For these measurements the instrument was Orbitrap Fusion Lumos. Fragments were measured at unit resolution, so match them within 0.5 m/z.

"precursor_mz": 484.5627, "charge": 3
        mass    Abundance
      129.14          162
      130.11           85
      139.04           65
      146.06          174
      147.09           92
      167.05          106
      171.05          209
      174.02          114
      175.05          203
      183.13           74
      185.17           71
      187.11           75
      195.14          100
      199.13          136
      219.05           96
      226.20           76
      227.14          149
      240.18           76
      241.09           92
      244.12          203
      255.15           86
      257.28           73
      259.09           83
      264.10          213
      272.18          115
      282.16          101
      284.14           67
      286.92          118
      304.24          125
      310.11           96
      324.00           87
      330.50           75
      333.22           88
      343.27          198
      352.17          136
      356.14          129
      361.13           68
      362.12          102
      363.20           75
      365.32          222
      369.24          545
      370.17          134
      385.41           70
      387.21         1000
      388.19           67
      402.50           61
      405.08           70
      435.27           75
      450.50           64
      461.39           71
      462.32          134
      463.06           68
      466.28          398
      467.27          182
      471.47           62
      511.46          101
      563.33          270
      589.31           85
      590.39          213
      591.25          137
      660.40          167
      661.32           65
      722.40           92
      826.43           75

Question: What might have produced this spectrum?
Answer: (ac)-MEKPPS(ph)PPPPPR (prob. 85%) / MEK(ac)PPS(ph)PPPPPR (prob. 15%)
The fragments leave the site open.

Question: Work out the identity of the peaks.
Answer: 146.06 -> a1, 174.02 -> b1, 175.05 -> y1, 185.17 -> y3²⁺, 255.15 -> y2-NH3, 272.18 -> y2, 282.16 -> y5²⁺, 352.17 -> y3-NH3, 365.32 -> y7-H3PO4²⁺, 369.24 -> y3, 370.17 -> y3 isotope, 466.28 -> y4, 511.46 -> y9²⁺, 563.33 -> y5, 590.39 -> b11-H3PO4²⁺, 660.40 -> y6, 661.32 -> y6 isotope, 826.43 -> y8-H3PO4